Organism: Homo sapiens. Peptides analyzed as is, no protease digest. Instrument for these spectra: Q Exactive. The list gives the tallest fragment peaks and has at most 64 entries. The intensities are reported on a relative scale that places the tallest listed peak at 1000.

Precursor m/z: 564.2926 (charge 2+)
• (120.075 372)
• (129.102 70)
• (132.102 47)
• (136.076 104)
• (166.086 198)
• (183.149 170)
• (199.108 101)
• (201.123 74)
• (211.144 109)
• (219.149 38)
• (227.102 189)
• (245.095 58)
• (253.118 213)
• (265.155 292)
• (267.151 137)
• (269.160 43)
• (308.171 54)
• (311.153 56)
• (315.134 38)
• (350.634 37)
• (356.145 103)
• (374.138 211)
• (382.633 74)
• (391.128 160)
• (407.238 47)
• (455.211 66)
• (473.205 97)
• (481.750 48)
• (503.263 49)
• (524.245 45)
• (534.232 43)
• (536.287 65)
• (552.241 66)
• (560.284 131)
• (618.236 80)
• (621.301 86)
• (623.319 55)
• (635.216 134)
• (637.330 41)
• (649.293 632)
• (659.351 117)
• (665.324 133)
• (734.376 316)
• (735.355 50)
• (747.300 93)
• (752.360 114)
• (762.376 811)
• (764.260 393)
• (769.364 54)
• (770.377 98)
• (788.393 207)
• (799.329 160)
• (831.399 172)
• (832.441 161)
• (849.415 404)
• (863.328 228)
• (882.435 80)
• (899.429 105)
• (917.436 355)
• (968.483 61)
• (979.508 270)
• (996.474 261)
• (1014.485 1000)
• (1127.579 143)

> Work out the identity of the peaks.
y1 +F at 166.086, y2 +S at 253.118, y4 +HL at 503.263, y5 +G at 560.284, y6 +V at 659.351, y7 +E at 788.393, y8 +E at 917.436, y9 +P at 1014.485, b2 +LP at 211.144, b7 at 762.376, b9(2+) +LS at 481.750, y7-H2O at 770.377, y8-H2O at 899.429, y9-H2O at 996.474, a2 at 183.149, precursor at 1127.579, int. GHL at 308.171, int. PEE at 356.145, int. VGHL at 407.238, int. PEEV at 455.211, int. PEEVGH at 649.293

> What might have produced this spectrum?
LPEEVGHLSF
ID confidence: confident

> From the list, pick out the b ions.
b2, b7 and b9.